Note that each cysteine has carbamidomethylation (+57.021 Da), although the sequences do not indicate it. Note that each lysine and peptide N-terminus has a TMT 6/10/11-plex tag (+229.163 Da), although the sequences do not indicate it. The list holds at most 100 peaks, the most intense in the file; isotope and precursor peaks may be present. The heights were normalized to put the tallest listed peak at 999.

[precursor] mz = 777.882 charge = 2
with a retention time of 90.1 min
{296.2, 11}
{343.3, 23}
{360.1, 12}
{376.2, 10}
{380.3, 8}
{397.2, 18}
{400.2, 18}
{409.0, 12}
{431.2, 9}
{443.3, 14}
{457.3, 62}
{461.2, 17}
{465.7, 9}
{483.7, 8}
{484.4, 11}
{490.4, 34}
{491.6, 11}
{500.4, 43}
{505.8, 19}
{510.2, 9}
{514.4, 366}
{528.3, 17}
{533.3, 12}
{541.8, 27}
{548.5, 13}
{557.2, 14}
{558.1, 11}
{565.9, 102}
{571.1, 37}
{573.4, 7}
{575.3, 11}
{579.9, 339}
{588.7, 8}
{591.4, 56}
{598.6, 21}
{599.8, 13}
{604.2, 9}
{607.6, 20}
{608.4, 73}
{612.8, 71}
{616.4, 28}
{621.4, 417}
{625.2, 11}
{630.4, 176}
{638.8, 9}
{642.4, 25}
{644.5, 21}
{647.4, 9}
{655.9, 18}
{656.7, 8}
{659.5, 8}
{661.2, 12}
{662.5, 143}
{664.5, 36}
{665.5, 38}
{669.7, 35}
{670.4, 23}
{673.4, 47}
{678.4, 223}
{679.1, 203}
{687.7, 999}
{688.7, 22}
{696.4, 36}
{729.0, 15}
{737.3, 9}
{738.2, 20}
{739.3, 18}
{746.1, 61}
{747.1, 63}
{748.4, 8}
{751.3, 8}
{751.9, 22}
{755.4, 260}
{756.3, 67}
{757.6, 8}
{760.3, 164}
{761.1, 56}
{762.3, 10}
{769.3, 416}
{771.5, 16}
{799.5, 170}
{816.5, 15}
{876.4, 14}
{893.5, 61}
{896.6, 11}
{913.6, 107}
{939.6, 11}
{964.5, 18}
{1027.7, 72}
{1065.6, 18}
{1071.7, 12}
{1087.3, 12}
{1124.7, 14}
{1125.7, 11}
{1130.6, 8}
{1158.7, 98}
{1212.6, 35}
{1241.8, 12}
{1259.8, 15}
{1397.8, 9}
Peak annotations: 343.3 b(1)+, 457.3 b(6)++, 490.4 b(2)+, 514.4 b(7)++, 579.9 b(8)++, 591.4 b(3)+, 621.4 b(9)-H2O++, 630.4 b(9)++, 642.4 y(5)+, 644.5 b(4)-H2O+, 662.5 b(4)+, 678.4 b(10)-H2O++, 687.7 b(10)++, 769.3 prec-H2O++, 799.5 b(5)+, 893.5 y(7)+, 913.6 b(6)+, 1027.7 b(7)+, 1158.7 b(8)+, 1212.6 y(10)+
Candidate peptides:
* LFTAHNNMTNY, 0.99
Elemental formula: C66[13C]4H104N17[15N]O20S
Theoretical neutral mass: 1553.7500 Da
Share of listed intensity explained: 63%
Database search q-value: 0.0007
Protein: ATP-dependent RNA helicase A (DHX9, Q08211)
Residues: 738-748
Organism: Homo sapiens
Observed mass: 1553.749 Da
Order not shown by the fragments: none

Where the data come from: Sample origin: Homo sapiens. Sample details: run type: fraction series; strain: Jurkat; material: cells; health: T-cell acute lymphoblastic leukemia cell line; time: 4 hours; tmt channels: vehicle (DMSO) x3, ALV1 1 µM, ALV2 1 µM; fraction: 18. The digesting enzyme was trypsin. MS2 spectra: CID, acquired on Orbitrap Fusion Lumos. Fragments were measured at unit resolution, so match them within 0.5 m/z.